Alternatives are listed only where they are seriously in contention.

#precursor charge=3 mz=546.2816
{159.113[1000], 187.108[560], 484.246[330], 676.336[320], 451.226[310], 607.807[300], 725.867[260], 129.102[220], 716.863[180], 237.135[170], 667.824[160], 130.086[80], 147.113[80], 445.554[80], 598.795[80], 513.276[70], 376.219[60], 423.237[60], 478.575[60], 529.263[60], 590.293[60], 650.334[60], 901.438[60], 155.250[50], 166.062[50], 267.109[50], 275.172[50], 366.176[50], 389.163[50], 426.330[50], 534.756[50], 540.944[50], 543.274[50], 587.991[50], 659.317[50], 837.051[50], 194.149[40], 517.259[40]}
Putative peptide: SVVHEALHNHHTQK, probability 0.99
Modifications: none
Molecular formula: C70H109N25O21
Calculated mass: 1635.8230 Da
Explained intensity: 84%
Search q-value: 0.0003
Neutral mass: 1635.823 Da
Assigned peaks: 129.10 is y_1-H2O, 130.09 is y_1-NH3, 147.11 is y_1, 159.11 is a_2, 187.11 is b_2, 237.14 is VH internal, 267.11 is HE internal, 275.17 is y_2, 366.18 is VHE internal, 376.22 is y_3, 423.24 is b_4, 451.23 is y_7²⁺, 484.25 is y_12³⁺, 513.28 is y_4, 598.80 is y_10-H2O²⁺, 607.81 is y_10²⁺, 650.33 is y_5, 667.82 is y_11-NH3²⁺, 676.34 is y_11²⁺, 716.86 is y_12-H2O²⁺, 725.87 is y_12²⁺, 901.44 is y_7

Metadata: Sample species: Mus musculus. Sample details: material: brain. The sample was digested using trypsin. Source instrument: Q Exactive.